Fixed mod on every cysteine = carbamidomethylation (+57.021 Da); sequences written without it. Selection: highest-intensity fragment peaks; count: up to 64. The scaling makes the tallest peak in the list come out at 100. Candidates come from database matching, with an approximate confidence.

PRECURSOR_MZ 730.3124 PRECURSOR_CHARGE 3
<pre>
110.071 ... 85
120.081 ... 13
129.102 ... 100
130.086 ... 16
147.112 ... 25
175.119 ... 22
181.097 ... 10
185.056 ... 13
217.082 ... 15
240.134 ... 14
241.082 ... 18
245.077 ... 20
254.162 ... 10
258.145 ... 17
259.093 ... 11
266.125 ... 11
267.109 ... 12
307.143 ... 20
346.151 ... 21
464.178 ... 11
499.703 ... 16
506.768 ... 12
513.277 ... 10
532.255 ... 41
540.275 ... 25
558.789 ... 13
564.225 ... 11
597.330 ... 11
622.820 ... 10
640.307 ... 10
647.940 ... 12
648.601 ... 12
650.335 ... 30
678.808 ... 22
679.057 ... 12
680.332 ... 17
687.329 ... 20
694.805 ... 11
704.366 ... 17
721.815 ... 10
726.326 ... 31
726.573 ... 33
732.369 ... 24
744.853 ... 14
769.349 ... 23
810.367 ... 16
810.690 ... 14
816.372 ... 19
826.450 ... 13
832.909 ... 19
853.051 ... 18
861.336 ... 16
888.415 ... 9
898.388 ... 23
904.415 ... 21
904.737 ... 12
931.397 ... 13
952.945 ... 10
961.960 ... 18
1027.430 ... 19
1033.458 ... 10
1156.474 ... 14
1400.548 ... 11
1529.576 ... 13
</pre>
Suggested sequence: RPQEEEEEEEDEKPQCK - 99%
Modifications: only the fixed ones; Formula: C87H137N25O39S; Precursor mass error: -3.3 ppm; Cleavages seen: 12 of 16; Taxon: Glycine max; Cleavage: one end was not made by the enzyme
Peaks accounted for:
ion	m/z
y1+	147.112
y2+	307.143
y4+	532.255
y7+	904.415
y8+	1033.458
b2+	254.162
b5+	640.307
b6+	769.349
b7+	898.388
b8+	1027.430
b9+	1156.474
b11+	1400.548
b12+	1529.576
y1-H2O+	129.102
y1-NH3+	130.086

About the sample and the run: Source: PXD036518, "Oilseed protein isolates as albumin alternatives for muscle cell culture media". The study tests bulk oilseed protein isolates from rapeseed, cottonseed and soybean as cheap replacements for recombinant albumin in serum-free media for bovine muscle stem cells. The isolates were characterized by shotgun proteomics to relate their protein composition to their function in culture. Recorded for this sample: organism: Glycine max; material: soybean protein isolate; extract: alkaline extraction, acid precipitation, soluble at pH 7.2, ultrafiltration 3 kDa. The proteins underwent trypsin digestion. Fragmentation was carried out by HCD, with Orbitrap Exploris 480 as the instrument.